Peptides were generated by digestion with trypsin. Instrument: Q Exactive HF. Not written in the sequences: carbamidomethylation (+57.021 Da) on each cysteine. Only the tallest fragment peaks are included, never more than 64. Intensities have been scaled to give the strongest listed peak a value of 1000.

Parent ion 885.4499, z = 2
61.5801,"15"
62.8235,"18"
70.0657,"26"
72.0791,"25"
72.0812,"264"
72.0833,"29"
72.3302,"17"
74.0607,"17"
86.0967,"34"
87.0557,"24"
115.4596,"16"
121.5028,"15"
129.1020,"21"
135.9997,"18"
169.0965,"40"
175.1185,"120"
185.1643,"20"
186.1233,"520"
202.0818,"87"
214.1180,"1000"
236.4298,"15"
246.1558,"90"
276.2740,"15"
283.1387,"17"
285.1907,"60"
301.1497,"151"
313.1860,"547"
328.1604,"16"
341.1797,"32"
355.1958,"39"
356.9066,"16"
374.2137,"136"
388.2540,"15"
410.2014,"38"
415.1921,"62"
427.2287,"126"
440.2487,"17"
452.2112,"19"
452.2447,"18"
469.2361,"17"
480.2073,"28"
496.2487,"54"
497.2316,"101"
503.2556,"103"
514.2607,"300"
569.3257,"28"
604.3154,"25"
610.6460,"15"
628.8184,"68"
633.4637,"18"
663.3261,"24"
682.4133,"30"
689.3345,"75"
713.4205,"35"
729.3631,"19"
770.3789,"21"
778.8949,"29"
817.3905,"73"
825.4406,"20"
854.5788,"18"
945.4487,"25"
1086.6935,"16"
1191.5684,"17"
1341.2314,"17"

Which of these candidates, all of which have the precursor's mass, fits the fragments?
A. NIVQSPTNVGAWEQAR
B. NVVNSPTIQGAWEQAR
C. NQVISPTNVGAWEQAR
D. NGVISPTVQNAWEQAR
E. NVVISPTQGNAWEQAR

B fits best. How many b and y ions match? 6 for A, 15 for B, 6 for C, 5 for D and 9 for E.

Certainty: confident, 99%
Identified fragments: Imm-P 70.0657 | Imm-V 72.0812 | Imm-T 74.0607 | Imm-L/I 86.0967 | a1+ 87.0557 | y1+ 175.1185 | a2+ 186.1233 | int(NS) 202.0818 | b2+ 214.1180 | y2+ 246.1558 | int(VNS-H2O) 283.1387 | a3+ 285.1907 | int(VNS) 301.1497 | b3+ 313.1860 | y3+ 374.2137 | b4-NH3+ 410.2014 | b4+ 427.2287 | int(PTIQ) 440.2487 | b5-H2O+ 496.2487 | b5-NH3+ 497.2316 | y4+ 503.2556 | b5+ 514.2607 | y11++ 628.8184 | y12-H2O++ 663.3261 | y5+ 689.3345 | y13++ 729.3631 | y14-NH3++ 770.3789 | y14++ 778.8949 | y7+ 817.3905 | b8+ 825.4406 | y8+ 945.4487